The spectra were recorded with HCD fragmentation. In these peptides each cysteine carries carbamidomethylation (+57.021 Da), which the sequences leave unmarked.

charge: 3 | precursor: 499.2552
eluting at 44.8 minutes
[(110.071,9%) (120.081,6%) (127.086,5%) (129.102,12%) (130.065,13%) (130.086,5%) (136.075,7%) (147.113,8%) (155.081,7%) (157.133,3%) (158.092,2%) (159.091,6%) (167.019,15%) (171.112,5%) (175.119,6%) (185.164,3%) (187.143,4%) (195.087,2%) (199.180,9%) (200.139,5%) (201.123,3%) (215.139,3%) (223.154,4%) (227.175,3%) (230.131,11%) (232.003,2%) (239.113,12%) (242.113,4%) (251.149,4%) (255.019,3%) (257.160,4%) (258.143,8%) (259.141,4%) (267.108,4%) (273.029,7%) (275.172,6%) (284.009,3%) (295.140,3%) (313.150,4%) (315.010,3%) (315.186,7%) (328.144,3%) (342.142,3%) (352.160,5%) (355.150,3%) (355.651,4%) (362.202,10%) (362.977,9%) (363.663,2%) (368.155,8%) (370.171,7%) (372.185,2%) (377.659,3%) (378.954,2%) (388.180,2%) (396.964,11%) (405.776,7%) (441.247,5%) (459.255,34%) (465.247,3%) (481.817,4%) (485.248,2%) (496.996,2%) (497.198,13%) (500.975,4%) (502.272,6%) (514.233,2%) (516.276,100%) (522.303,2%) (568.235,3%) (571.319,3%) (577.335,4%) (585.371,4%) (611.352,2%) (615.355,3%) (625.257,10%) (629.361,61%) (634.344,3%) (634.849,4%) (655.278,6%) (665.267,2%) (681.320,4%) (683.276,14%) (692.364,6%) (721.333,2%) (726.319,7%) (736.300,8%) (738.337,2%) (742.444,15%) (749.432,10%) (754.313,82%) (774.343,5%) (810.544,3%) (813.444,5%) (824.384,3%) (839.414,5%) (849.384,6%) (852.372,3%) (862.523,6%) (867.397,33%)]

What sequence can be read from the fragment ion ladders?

The uncharged mass of the precursor at m/z 499.2552 (3+) is 1494.744 Da.

y series, read from the C-terminus, beginning at water plus a proton (19.018):
y1 147.113: +128.095 = K
y2 275.172: +128.059 = Q
y3 362.202: +87.030 = S
y4 459.255: +97.053 = P
y5 516.276: +57.021 = G
y6 629.361: +113.085 = L/I
y7 742.444: +113.083 = L/I
The last y ion falls 753.31 short of MH+, which corresponds to unidentified residues

b series read N-terminus first; origin at a proton (1.007):
b2 239.113: +238.106 = tentatively H + T, order unknown
b3 368.155: +129.042 = E
b4 497.198: +129.043 = E
b5 683.276: +186.078 = W
b6 754.313: +71.037 = A
b7 867.397: +113.084 = L/I

Combined: [gap 238.106]EEWALLGPSQK. These steps give only the mass of each gap. Read L as L or I.

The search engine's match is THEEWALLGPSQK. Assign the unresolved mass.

238.106 = TH (calculated 238.107)
Whole peptide: calculated 1494.747 Da, measured 1494.744.

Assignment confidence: 99%
Fragment matches:
- 110.071: H immonium
- 127.086: GP-CO internal
- 129.102: y1-H2O
- 130.086: y1-NH3
- 147.113: y1
- 155.081: GP internal
- 159.091: W immonium
- 171.112: LG internal
- 199.180: LL-CO internal
- 227.175: LL internal
- 230.131: y4(2+)
- 239.113: b2
- 242.113: GPS internal
- 257.160: y2-H2O
- 258.143: y2-NH3
- 267.108: HE internal
- 275.172: y2
- 295.140: PSQ-H2O internal
- 313.150: PSQ internal
- 315.186: y6(2+)
- 342.142: b5(2+)
- 362.202: y3
- 368.155: b3
- 370.171: GPSQ internal
- 377.659: b6(2+)
- 441.247: y4-H2O
- 459.255: y4
- 497.198: b4
- 516.276: y5
- 611.352: y6-H2O
- 629.361: y6
- 655.278: a5
- 665.267: b5-H2O
- 683.276: b5
- 726.319: a6
- 736.300: b6-H2O
- 742.444: y7
- 754.313: b6
- 849.384: b7-H2O
- 867.397: b7